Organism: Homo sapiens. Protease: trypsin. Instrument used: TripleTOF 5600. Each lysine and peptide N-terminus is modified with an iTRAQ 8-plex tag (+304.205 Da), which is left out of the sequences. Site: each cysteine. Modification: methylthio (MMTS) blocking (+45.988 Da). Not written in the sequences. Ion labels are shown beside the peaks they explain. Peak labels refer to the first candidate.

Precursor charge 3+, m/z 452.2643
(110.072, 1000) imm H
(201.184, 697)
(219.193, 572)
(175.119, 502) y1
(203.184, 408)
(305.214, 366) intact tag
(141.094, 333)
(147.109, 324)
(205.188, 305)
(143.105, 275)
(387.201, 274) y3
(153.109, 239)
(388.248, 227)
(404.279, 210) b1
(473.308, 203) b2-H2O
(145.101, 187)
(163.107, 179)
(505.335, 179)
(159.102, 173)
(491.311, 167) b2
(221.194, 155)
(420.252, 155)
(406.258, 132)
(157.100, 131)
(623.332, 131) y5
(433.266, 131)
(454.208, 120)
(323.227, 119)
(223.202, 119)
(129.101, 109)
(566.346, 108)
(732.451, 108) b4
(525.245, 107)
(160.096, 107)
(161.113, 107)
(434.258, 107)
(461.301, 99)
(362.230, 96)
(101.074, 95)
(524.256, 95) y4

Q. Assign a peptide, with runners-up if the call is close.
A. VSLQVHPDR
Estimated confidence: firm, 99%

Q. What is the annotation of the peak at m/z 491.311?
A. mz=491.311; ion=b2; description=the first 2 residues (VS), charge 1+

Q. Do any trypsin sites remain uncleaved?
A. None present.